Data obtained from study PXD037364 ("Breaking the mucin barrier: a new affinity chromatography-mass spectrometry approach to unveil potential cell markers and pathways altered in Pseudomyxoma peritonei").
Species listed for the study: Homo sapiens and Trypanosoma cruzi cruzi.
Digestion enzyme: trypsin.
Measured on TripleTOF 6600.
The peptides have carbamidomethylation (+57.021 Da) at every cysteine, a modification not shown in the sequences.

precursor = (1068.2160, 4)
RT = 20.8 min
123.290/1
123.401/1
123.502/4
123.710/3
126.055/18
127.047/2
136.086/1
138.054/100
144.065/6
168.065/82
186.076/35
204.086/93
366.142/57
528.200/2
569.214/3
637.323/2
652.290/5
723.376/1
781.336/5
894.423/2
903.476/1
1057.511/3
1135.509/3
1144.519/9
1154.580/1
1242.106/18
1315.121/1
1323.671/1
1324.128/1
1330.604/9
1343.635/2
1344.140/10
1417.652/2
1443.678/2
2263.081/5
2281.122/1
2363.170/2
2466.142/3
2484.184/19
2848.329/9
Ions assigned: 138.05 oxonium HexNAc fragment, 204.09 oxonium HexNAc, 168.07 oxonium HexNAc-2H2O, 366.14 oxonium HexHexNAc, 186.08 oxonium HexNAc-H2O, 1242.11 Y1++, 1330.60 y11, 1144.52 y9, 2848.33 Y3, 144.07 oxonium HexNAc fragment, 652.29 y5, 781.34 y6, 1443.68 y12, 894.42 y7, 1343.64 Y2++, 528.20 oxonium Hex2HexNAc, 723.38 b7
Proposed peptides:
* TINGIHSNISVSYLEGCYPR carrying about 1988 Da of N-glycan of unsettled composition, taking the precursor as the M+2 isotope peak	0.90
Observed mass: 4268.835 Da